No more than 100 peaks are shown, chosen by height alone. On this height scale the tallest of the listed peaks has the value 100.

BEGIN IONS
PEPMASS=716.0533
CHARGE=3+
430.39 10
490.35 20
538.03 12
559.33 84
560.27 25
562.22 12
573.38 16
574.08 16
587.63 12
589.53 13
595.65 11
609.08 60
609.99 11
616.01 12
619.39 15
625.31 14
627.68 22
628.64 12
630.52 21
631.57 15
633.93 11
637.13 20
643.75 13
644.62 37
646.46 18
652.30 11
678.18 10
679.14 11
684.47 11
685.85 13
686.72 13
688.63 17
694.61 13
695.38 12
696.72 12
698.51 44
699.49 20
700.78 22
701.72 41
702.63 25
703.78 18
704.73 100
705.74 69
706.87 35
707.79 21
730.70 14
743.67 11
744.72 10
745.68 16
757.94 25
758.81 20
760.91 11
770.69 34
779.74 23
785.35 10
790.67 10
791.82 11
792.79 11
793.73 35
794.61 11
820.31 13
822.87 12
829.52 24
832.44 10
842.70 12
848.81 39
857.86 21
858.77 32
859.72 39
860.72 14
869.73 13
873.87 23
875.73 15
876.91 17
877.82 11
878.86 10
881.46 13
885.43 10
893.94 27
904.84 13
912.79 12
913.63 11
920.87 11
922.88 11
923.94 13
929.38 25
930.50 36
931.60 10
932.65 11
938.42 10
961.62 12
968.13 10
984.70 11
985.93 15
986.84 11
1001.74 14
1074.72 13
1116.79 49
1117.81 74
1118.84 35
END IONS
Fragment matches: 490.35 (y(4) or b(5)), 538.03 (b(10)++), 589.53 (y(5)), 609.08 (b(12)++), 644.62 (b(13)++), 688.63 (y(6)), 701.72 (b(14)++), 704.73 (b(7)), 745.68 (y(7)), 770.69 (b(16)-H2O++), 779.74 (b(16)++), 859.72 (y(8)), 860.72 (y(8) M+1), 930.50 (y(9)), 931.60 (y(9) M+1), 961.62 (b(9)), 1001.74 (y(10)), 1074.72 (b(10))
Hits:
1. YGGLVTIQEIAAANGVVDLDK - 99%
Mods: none; Molecular formula: C95H156N24O32; Monoisotopic mass: 2145.1317 Da; Cleavages seen: 9 of 20; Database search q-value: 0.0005; Source protein: LysM domain-containing protein (SELMODRAFT_65369, D8R9D0); Residues: 121-141; Neutral mass: 2145.138 Da; Residues whose order the peaks leave open: Y1-I7, Q8-E9, V17-K21

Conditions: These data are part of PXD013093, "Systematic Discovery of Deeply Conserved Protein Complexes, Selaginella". The sample under study is from Selaginella moellendorffii. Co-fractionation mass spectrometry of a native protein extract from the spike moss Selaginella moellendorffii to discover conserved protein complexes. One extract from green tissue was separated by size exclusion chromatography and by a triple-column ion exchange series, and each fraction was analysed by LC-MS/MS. The sample: run type: fraction series; material: green tissue; extract: native protein extract, size exclusion chromatography; fraction: SEC fraction 23. The digesting enzyme was trypsin. Data were collected on Orbitrap Fusion Lumos. Fragment m/z values are accurate only to about 0.5.